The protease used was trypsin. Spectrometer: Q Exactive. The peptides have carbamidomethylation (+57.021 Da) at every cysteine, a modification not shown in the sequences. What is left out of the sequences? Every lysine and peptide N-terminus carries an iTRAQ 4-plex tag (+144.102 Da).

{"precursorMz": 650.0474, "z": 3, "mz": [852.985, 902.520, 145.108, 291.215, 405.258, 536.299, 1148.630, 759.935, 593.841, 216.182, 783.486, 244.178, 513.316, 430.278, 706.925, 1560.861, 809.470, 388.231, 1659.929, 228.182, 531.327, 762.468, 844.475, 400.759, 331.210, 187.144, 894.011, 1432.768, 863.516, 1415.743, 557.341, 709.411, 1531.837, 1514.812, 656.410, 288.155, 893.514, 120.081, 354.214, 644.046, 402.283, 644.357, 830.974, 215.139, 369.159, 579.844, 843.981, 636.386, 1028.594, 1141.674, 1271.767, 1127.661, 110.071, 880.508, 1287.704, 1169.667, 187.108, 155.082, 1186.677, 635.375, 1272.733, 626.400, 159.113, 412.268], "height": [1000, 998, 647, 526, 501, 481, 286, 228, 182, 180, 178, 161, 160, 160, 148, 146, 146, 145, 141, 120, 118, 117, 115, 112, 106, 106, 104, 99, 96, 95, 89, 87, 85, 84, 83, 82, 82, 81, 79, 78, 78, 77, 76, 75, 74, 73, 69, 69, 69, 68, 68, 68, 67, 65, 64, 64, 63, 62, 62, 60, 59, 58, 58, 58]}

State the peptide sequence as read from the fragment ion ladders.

In neutral form, the 3+ precursor at m/z 650.0474 has a mass of 1947.120 Da.

y series (read from the C-terminus; start 19.018, water plus a proton):
y1 291.215: +272.197 = K(+144.10)
y2 405.258: +114.043 = N
y3 536.299: +131.041 = M
y5 762.468: +226.169 = tentatively L/I + L/I
y6 863.516: +101.048 = T
y ion 1148.630: +285.114 = an unresolved gap
Step from the last y ion to MH+: 799.50 = an unresolved gap

b series read N-terminus first; origin at a proton (1.007):
b1 244.178: +243.171 = V with the terminal +144.10
b2 331.210: +87.032 = S
b3 430.278: +99.068 = V
b4 531.327: +101.049 = T
b ion 1186.677: +655.350 = an unresolved gap

Across the two ladders, b 531.327 to the complement of y 1148.630: 269.18 = possibly L/I + R

These steps get as far as VSVT[gap 269.18][gap 285.114]T[gap 226.169]MNK, leaving the gaps open.

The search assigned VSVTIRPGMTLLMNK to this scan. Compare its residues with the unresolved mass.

269.18 Da is IR, whose residues add up to 269.185.
285.114 Da is PGM, whose residues add up to 285.115.
226.169 Da is LL, whose residues add up to 226.168.
The peptide's calculated mass is 1947.125 Da.

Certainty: 0.99
Peak identities: 145.11 -> whole tag | 155.08 -> int PG | 159.11 -> int SV-CO | 187.11 -> int SV | 187.14 -> int TI-CO | 215.14 -> int TI | 216.18 -> a1 | 244.18 -> b1 | 288.16 -> int SVT | 291.22 -> y1 | 331.21 -> b2 | 388.23 -> y2-NH3 | 400.76 -> b6++ | 402.28 -> a3 | 405.26 -> y2 | 412.27 -> b3-H2O | 430.28 -> b3 | 513.32 -> b4-H2O | 531.33 -> b4 | 536.30 -> y3 | 593.84 -> b10++ | 626.40 -> b5-H2O | 644.05 -> p-H2O+++ | 644.36 -> y10-NH3++ | 706.93 -> b12++ | 709.41 -> y11++ | 759.94 -> y12++ | 762.47 -> y5 | 783.49 -> b6-NH3 | 809.47 -> y13++ | 843.98 -> y14-H2O++ | 844.48 -> y14-NH3++ | 852.99 -> y14++ | 863.52 -> y6 | 1148.63 -> y9 | 1186.68 -> b10 | 1287.70 -> y10-NH3